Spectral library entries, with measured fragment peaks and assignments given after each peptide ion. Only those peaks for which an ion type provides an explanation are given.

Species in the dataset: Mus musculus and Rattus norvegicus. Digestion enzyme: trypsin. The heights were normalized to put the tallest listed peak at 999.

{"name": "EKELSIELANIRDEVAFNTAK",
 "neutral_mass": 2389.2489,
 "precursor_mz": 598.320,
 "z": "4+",
 "peaks": {"102.055": [354, "a1"], "120.081": [331, "Imm-F"], "129.102": [330, "y1-H2O"], "130.086": [140, "y1-NH3"], "147.112": [270, "y1"], "200.139": [72, "y2-H2O"], "201.123": [118, "y2-NH3"], "215.139": [167, "internal EL-CO"], "218.150": [193, "y2"], "240.134": [152, "b2-H2O"], "243.133": [118, "internal EL"], "258.144": [102, "b2"], "319.195": [151, "y3"], "369.177": [89, "b3-H2O"], "387.187": [63, "b3"], "433.241": [191, "y4"], "482.260": [141, "b4-H2O"], "569.289": [232, "b5-H2O"], "575.797": [66, "y10²⁺"], "580.308": [228, "y5"], "632.339": [149, "y11²⁺"], "651.344": [326, "y6"], "680.849": [77, "y12-NH3²⁺"], "682.380": [167, "b6-H2O"], "689.357": [583, "y12²⁺"], "700.388": [111, "b6"], "715.874": [87, "y13-H2O²⁺"], "724.876": [999, "y13²⁺"], "772.906": [86, "y14-NH3²⁺"], "781.417": [779, "y14²⁺"], "811.413": [146, "b7-H2O"], "829.428": [240, "b7"], "836.929": [165, "y15-H2O²⁺"], "837.433": [204, "y15-NH3²⁺"], "845.938": [470, "y15²⁺"]}}
Conf.: 99%

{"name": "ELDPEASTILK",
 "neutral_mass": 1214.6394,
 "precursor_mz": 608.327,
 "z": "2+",
 "peaks": {"102.055": [329, "a1"], "129.102": [534, "y1-H2O"], "130.086": [403, "y1-NH3"], "147.113": [612, "y1"], "215.139": [918, "a2"], "225.123": [508, "b2-H2O"], "243.133": [197, "b2"], "260.197": [212, "y2"], "298.139": [166, "internal PEA"], "340.150": [189, "b3-H2O"], "373.280": [76, "y3"], "429.749": [999, "y8²⁺"], "561.357": [202, "y5"], "599.305": [104, "internal PEASTI"], "632.394": [424, "y6"], "761.445": [296, "y7"], "858.495": [829, "y8"], "973.520": [357, "y9"]}}
Conf.: 99%

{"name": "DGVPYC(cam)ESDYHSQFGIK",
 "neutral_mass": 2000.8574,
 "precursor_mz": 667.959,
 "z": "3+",
 "peaks": {"110.071": [483, "Imm-H"], "120.081": [255, "Imm-F"], "129.102": [451, "y1-H2O"], "130.086": [309, "y1-NH3"], "136.075": [718, "Imm-Y"], "147.112": [646, "y1"], "173.055": [417, "b2"], "244.129": [383, "a3"], "272.124": [353, "b3"], "317.218": [259, "y3"], "408.721": [174, "y7²⁺"], "421.152": [306, "internal PYC(cam)"], "464.285": [196, "y4"], "490.253": [325, "y8²⁺"], "577.586": [649, "y14³⁺"], "591.280": [140, "y10²⁺"], "679.377": [668, "y6"], "735.818": [933, "y12²⁺"], "752.249": [304, "internal PYC(cam)ESD"], "816.438": [393, "y7"], "865.877": [999, "y14²⁺"], "979.496": [278, "y8"], "1181.549": [354, "y10"], "1310.592": [231, "y11"], "1470.619": [241, "y12"]}}
Conf.: 99%

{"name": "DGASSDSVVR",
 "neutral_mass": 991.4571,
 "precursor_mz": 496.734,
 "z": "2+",
 "peaks": {"101.071": [57, "internal GA-CO"], "129.066": [91, "internal GA"], "131.081": [58, "internal AS-CO"], "141.066": [36, "internal AS-H2O"], "145.061": [163, "a2"], "159.076": [63, "internal AS"], "173.055": [863, "b2"], "175.071": [40, "internal SS"], "175.119": [214, "y1"], "216.098": [83, "a3"], "226.082": [41, "b3-H2O"], "244.092": [297, "b3"], "257.160": [55, "y2-NH3"], "274.187": [74, "y2"], "313.113": [65, "b4-H2O"], "366.187": [44, "y7-H2O²⁺"], "373.255": [49, "y3"], "460.286": [324, "y4"], "575.313": [273, "y5"], "662.344": [480, "y6"], "731.366": [80, "y7-H2O"], "749.375": [999, "y7"], "820.419": [130, "y8"]}}
Conf.: 99%

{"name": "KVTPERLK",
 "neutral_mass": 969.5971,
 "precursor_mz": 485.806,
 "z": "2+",
 "peaks": {"101.107": [56, "a1"], "102.055": [86, "Imm-E"], "129.102": [999, "y1-H2O"], "130.086": [112, "y1-NH3"], "147.112": [144, "y1"], "210.159": [44, "b2-H2O"], "211.143": [39, "b2-NH3"], "228.169": [46, "b2"], "260.196": [82, "y2"], "743.438": [880, "y6"], "842.508": [352, "y7"]}}
Conf.: 99%